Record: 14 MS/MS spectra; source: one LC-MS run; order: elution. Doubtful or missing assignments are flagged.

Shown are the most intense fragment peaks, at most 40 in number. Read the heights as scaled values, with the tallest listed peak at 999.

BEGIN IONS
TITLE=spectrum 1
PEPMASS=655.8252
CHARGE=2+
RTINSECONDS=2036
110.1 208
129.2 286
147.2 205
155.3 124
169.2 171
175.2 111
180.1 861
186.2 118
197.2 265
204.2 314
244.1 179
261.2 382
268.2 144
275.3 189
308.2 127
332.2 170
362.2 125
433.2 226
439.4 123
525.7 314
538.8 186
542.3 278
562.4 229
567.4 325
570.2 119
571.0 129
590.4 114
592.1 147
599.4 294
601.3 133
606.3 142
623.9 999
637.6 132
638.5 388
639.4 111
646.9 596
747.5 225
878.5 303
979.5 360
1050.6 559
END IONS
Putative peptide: LM(ox)ATMK(cam)EASAGK
Confidence: likely, 75%
Identified fragments: 129.2: y1-18; 147.2: y1; 186.2: y2-18; 204.2: y2; 244.1: b2-17; 261.2: b2; 275.3: y3; 332.2: b3; 362.2: y4; 433.2: y5 or b4; 525.7: y10^2+; 562.4: y6; 590.4: y11-18^2+; 599.4: y11^2+; 646.9: precursor-18^2+; 747.5: y7; 878.5: y8; 979.5: y9; 1050.6: y10

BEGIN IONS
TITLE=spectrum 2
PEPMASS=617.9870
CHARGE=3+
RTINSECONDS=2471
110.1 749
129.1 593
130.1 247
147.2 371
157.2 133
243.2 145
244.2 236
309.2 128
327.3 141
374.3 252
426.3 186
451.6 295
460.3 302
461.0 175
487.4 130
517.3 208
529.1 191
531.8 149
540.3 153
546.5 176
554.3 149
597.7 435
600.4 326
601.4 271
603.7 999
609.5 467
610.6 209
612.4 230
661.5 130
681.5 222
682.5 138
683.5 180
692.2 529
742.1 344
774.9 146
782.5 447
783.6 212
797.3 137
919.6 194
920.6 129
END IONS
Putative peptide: (+26)-TDKVYYHHTGHIGGIK
Confidence: likely, 65%
Identified fragments: 110.1: imm H; 129.1: y1-18; 147.2: y1; 243.2: b2 or y2-17; 244.2: y5^2+; 374.3: y4; 460.3: y9^2+; 487.4: y5; 529.1: y10^2+; 612.4: precursor-18^3+; 681.5: y7; 683.5: b11^2+; 692.2: y12^2+; 782.5: y8; 783.6: y8 iso1; 919.6: y9; 920.6: y9 iso1

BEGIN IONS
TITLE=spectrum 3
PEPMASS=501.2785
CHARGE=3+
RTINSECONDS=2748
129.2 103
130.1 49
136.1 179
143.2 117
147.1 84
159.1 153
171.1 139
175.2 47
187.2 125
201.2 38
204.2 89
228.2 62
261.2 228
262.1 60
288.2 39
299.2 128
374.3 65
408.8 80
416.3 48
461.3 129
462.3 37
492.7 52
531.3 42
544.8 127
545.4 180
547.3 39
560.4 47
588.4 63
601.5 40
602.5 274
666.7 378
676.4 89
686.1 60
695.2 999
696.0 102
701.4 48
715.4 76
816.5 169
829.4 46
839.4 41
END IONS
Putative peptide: LGGADGKTE(me)VVSIGGK
Confidence: toss-up, 50%
Other candidates: LGGADGK(me)TEVVSIGGK - long shot, 30%
Positional isomers that this scan does not fully resolve.
Identified fragments (first sequence): 129.2: y1-18; 143.2: a2; 147.1: y1; 171.1: b2; 187.2: y2-17; 204.2: y2; 228.2: b3; 261.2: y3; 299.2: b4; 374.3: y4; 461.3: y5; 462.3: y5 iso1; 544.8: y11^2+; 560.4: y6; 602.5: y12^2+; 666.7: y14^2+; 695.2: y15^2+

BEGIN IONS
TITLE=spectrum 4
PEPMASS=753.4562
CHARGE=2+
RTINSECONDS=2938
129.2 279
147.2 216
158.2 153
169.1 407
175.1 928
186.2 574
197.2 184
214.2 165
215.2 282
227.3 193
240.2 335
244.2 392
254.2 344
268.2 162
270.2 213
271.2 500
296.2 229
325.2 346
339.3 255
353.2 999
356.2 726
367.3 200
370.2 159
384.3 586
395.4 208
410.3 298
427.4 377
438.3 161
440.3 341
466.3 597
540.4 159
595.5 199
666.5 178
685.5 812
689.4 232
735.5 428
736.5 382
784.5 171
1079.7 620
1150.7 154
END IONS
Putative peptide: VAK(cam)APVVVPAGVDVK
Confidence: long shot, 30%
Other candidates: (cam)-VAKAPVVVPAGVDVK - long shot, 10%
Positional isomers that this scan does not fully resolve.
Identified fragments (first sequence): 129.2: y1-18; 147.2: y1; 339.3: b3-17; 356.2: b3; 410.3: b4-17; 427.4: b4; 540.4: y11^2+; 595.5: a6; 685.5: y7; 784.5: y8; 1079.7: y11; 1150.7: y12

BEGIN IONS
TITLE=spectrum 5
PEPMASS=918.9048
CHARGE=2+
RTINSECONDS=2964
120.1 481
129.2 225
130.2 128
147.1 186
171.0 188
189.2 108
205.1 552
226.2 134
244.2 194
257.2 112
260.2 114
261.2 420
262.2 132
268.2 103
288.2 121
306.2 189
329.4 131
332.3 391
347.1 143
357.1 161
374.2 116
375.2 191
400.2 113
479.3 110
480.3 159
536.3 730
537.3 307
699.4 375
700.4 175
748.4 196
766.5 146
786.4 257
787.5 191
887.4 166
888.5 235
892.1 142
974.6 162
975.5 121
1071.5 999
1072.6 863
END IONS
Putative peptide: FGTSN(deam)GSNPSTSYGFANK
Confidence: very likely, 85%
Other candidates: FGTSNGSN(deam)PSTSYGFANK - long shot, 10%
Positional isomers that this scan does not fully resolve.
Precursor mass error: -0.6 ppm
Cleavages seen: 12 of 17
Identified fragments (first sequence): 129.2: y1-18; 147.1: y1; 205.1: b2; 244.2: y2-17; 261.2: y2; 288.2: b3-18; 306.2: b3; 332.3: y3; 375.2: b4-18; 479.3: y4; 480.3: a5; 536.3: y5; 537.3: y5 iso1; 699.4: y6; 700.4: y6 iso1; 748.4: b8-18; 766.5: y15^2+ or b8; 786.4: y7; 887.4: y8; 974.6: y9; 975.5: y9 iso1; 1071.5: y10; 1072.6: y10 iso1

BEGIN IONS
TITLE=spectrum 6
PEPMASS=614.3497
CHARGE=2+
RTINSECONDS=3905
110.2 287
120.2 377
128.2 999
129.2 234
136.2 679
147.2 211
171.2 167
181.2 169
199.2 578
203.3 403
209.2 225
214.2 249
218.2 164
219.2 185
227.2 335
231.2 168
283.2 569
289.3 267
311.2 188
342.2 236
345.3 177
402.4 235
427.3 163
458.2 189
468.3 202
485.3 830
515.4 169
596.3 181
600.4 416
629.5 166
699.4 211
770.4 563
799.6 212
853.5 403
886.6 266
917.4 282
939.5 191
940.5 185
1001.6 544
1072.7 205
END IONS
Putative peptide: (ac)-LADSGLNIIAAK
Confidence: likely, 80%
Identified fragments: 128.2: a1; 147.2: y1; 199.2: a2; 209.2: b2-18; 218.2: y2; 227.2: b2; 289.3: y3; 342.2: b3; 402.4: y4; 458.2: a5; 468.3: b5-18; 515.4: y5; 629.5: y6; 799.6: y8; 886.6: y9; 939.5: b9; 1001.6: y10; 1072.7: y11

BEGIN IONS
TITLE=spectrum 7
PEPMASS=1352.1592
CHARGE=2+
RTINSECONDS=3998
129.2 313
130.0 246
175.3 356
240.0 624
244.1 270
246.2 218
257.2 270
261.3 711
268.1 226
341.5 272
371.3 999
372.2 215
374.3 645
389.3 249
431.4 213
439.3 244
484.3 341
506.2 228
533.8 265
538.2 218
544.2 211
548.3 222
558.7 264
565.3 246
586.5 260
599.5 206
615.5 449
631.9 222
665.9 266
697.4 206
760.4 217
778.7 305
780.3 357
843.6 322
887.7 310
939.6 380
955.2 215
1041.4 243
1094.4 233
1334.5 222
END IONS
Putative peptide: IEQLFQQPHDGVTGVDTGYQDLNK via the M+1 peak
Confidence: likely, 70%
Identified fragments: 129.2: y1-18; 244.1: y2-17; 261.3: y2; 371.3: b3; 372.2: b3 iso1; 374.3: y3; 484.3: b4; 599.5: y5-18; 780.3: y6; 887.7: b7

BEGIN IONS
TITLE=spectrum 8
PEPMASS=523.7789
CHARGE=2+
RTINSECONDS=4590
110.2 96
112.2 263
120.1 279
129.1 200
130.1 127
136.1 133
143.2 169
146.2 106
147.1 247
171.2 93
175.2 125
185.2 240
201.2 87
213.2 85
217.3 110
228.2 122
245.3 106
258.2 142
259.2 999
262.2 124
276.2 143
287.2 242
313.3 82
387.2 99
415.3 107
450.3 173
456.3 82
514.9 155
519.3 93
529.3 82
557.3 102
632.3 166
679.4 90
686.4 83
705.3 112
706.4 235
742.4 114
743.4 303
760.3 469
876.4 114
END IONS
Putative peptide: (+26)-FLQNLEEK
Confidence: very likely, 85%
Precursor mass error: -1.1 ppm
Cleavages seen: 5 of 7
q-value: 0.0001
Identified fragments: 120.1: imm F; 129.1: y1-18; 146.2: a1; 147.1: y1; 258.2: y2-18; 259.2: a2; 276.2: y2; 287.2: b2; 387.2: a3 or y3-18; 415.3: b3; 514.9: precursor-18^2+; 529.3: b4; 632.3: y5; 742.4: y6-18; 743.4: y6-17; 760.3: y6

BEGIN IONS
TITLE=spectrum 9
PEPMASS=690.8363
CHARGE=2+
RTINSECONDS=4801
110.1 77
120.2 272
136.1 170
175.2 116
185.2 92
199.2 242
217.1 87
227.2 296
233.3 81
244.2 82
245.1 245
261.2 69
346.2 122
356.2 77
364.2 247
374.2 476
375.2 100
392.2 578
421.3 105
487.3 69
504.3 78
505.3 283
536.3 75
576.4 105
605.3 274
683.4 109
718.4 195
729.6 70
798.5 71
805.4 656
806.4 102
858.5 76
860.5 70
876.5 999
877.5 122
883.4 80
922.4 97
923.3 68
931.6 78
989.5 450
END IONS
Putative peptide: (ac)-DSFLASLTEAER
Confidence: likely, 80%
Identified fragments: 120.2: imm F; 175.2: y1; 217.1: a2; 227.2: b2-18; 245.1: b2; 364.2: a3; 374.2: b3-18; 375.2: y3; 392.2: b3; 504.3: y4; 505.3: b4; 576.4: b5; 605.3: y5; 718.4: y6; 805.4: y7; 806.4: y7 iso1; 858.5: y8-18; 860.5: b8-17; 876.5: y8; 877.5: b8; 989.5: y9

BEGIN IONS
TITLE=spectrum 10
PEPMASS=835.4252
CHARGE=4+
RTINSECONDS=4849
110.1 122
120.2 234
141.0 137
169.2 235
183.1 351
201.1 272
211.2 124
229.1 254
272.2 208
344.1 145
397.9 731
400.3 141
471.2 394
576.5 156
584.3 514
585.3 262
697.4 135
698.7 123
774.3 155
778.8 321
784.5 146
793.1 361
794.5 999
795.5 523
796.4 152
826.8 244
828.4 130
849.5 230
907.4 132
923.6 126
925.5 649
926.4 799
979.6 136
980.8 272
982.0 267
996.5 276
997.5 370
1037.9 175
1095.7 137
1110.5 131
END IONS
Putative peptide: IDPATGEQEIAHHVGEQIFDGN(deam)GQPIIAKPR
Confidence: toss-up, 50%
Other candidates: IDPATGEQ(deam)EIAHHVGEQIFDGNGQPIIAKPR - long shot, 15%; IDPATGEQEIAHHVGEQ(deam)IFDGNGQPIIAKPR - long shot, 10%; IDPATGEQEIAHHVGEQIFDGNGQ(deam)PIIAKPR - long shot, 5%
Positional isomers that this scan does not fully resolve.
Identified fragments (first sequence): 110.1: imm H; 120.2: imm F; 201.1: a2; 229.1: b2; 272.2: y2; 397.9: y7^2+; 400.3: y3; 471.2: y4; 576.5: y11^2+; 584.3: y5; 585.3: y5 iso1; 697.4: y6; 778.8: b15^2+; 794.5: y7; 795.5: y7 iso1; 828.4: y15^2+; 979.6: y9; 1037.9: y29^3+

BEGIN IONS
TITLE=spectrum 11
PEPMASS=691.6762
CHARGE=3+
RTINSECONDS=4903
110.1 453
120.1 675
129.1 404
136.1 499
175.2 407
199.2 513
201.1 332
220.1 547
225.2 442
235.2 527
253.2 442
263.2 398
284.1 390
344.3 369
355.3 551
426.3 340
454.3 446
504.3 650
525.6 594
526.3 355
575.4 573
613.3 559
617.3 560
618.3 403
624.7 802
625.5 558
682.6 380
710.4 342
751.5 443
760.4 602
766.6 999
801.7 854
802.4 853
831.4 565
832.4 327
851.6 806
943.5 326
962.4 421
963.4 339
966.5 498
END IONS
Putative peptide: unknown

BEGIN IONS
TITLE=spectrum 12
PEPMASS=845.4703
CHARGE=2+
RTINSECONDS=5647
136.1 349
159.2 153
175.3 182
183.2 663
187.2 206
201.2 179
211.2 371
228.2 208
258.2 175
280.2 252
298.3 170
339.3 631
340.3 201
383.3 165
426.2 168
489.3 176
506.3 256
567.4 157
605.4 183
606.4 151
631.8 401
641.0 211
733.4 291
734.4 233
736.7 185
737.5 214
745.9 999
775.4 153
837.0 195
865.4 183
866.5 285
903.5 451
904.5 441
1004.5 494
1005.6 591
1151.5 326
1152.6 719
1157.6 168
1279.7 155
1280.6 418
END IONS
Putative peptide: LSPIQFTGLQVW(diox)LR
Confidence: very likely, 90%
Precursor mass error: +0.6 ppm
Cleavages seen: 10 of 13
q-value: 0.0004
Identified fragments: 175.3: y1; 183.2: b2-18; 201.2: b2; 280.2: b3-18; 298.3: b3; 383.3: a4; 489.3: y3-17; 506.3: y3; 567.4: y9-18^2+; 605.4: y4; 733.4: y5; 903.5: y7; 1004.5: y8; 1151.5: y9; 1279.7: y10

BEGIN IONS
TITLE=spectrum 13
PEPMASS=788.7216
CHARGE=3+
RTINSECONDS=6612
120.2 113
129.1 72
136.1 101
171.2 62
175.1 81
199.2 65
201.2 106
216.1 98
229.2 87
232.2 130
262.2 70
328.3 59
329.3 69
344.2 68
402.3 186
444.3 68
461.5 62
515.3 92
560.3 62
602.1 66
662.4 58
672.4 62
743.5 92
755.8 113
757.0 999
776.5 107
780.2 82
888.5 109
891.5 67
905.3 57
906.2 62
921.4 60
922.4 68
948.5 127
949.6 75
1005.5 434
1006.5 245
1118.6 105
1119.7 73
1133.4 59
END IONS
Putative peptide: NTMDN(deam)GATVLDILGGDNFIGLGR
Confidence: very likely, 90%
Precursor mass error: +0.1 ppm
Cleavages seen: 14 of 22
Identified fragments: 120.2: imm F; 175.1: y1; 199.2: b2-17; 216.1: b2; 232.2: y2; 328.3: y3-17; 329.3: b3-18; 402.3: y4; 515.3: y5; 662.4: y6; 776.5: y7; 780.2: y15^2+; 888.5: b9-17; 891.5: y8; 905.3: b9; 948.5: y9; 949.6: y9 iso1; 1005.5: y10; 1006.5: y10 iso1; 1118.6: y11; 1119.7: y11 iso1; 1133.4: b11

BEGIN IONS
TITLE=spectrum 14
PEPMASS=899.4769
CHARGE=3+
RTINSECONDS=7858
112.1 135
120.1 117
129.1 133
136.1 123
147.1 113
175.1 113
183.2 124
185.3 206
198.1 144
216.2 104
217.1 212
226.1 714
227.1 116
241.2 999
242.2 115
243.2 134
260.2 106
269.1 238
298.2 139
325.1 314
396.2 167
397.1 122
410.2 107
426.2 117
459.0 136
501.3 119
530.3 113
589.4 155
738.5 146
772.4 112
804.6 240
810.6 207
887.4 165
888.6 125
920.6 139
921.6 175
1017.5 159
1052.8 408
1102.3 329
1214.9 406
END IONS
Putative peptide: (+26)-EIPQVAGSLEEALNALDLDREFLK
Confidence: long shot, 35%
Identified fragments: 120.1: imm F; 129.1: y1-18; 147.1: y1; 241.2: a2; 243.2: y2-17; 260.2: y2; 269.1: b2; 920.6: y7; 921.6: b9; 1017.5: y18^2+ or y8-18; 1052.8: y19^2+; 1102.3: y20^2+; 1214.9: y22^2+

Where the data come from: The sample material stems from Salmonella phage SPN3US. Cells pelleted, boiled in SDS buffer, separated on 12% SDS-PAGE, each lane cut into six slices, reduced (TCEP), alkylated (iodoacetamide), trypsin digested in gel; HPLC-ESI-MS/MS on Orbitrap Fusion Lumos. Recorded for this sample: material: cells; medium: M9CA medium with glucose. Cleaved with trypsin. Instrument used: Orbitrap Fusion Lumos. The fragment scans are low resolution (about ±0.5 m/z).